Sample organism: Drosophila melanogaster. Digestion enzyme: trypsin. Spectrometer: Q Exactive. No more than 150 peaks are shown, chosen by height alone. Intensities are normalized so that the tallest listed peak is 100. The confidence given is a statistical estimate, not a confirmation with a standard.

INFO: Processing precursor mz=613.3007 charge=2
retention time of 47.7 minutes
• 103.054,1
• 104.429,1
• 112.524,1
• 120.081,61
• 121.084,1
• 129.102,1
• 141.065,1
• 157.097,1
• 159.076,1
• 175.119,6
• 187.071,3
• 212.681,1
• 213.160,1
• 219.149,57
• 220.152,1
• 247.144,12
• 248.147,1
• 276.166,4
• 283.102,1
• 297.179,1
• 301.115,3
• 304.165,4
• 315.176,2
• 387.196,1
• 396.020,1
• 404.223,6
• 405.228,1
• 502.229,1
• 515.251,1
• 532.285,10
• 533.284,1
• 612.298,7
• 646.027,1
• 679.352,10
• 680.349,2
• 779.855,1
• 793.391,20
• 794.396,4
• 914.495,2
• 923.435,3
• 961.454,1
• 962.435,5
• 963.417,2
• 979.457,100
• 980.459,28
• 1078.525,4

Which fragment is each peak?
y1 175.119, y2 276.166, y3 404.223, y4 532.285, y5 679.352, y6 793.391, y8 979.457, y9 1078.525, b2 247.144, b3 304.165, y3-NH3 387.196, y4-NH3 515.251, y8-H2O 961.454, y8-NH3 962.435, a2 219.149, internal VG-CO 129.102, internal VG 157.097, internal GE-CO 159.076, internal GE 187.071, internal GEN-H2O 283.102, internal GEN 301.115, F immonium 120.081, F immonium isotope 121.084, a2 isotope 220.152, b2 isotope 248.147, y3 isotope 405.228, y4 isotope 533.284, y6 isotope 794.396, y8 isotope 980.459

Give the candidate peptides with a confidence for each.
FVGENFQQTR
Probability: 99%

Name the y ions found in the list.
y1, y2, y3, y4, y5, y6, y8 and y9.

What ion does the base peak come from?
The ion y8 accounts for m/z 979.457: the last 8 residues (GENFQQTR), charge 1+.